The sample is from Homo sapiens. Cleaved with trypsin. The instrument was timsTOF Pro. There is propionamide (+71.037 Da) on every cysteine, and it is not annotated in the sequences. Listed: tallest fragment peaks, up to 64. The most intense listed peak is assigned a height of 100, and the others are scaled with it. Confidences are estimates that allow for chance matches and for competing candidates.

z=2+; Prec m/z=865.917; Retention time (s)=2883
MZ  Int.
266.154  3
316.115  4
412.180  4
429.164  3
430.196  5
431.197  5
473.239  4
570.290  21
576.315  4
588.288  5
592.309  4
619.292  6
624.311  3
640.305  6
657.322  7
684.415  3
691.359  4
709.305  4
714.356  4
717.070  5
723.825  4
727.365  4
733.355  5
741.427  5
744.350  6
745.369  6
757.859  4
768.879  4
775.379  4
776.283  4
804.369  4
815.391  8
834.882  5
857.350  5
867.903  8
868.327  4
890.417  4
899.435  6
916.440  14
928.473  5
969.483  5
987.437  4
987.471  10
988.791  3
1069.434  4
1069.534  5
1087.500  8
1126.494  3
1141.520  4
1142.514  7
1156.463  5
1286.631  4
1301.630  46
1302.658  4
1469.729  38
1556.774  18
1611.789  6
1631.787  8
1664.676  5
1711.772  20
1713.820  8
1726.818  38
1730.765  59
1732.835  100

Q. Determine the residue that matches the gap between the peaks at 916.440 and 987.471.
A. The peaks are 71.031 apart, matching alanine (A) with residue mass 71.037.

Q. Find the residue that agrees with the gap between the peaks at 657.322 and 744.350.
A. Here the gap is 87.028, a match for serine (S) with its residue mass of 87.032.

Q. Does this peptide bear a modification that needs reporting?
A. No modification to report.

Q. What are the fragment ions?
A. y4 at 473.239 | y5 +P at 570.290 | y6 +S at 657.322 | y7 +S at 744.350 | y8 +A at 815.391 | y9 +L at 928.473 | y12 +PEF at 1301.630 | y14 +PA at 1469.729 | y15 +S at 1556.774 | b5 at 430.196 | b9 at 916.440 | b10 +A at 987.471 | y6-17 at 640.305 | b5-18 at 412.180 | b10-18 at 969.483

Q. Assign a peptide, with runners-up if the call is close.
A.
1) SSSPAPEFLASSPPDNK (prob. 99%)

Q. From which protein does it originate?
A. FERM, ARHGEF and pleckstrin domain-containing protein 1 (FARP1, Q9Y4F1), residues 861 to 877.

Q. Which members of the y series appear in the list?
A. y4, y5, y6, y7, y8, y9, y12, y14 and y15.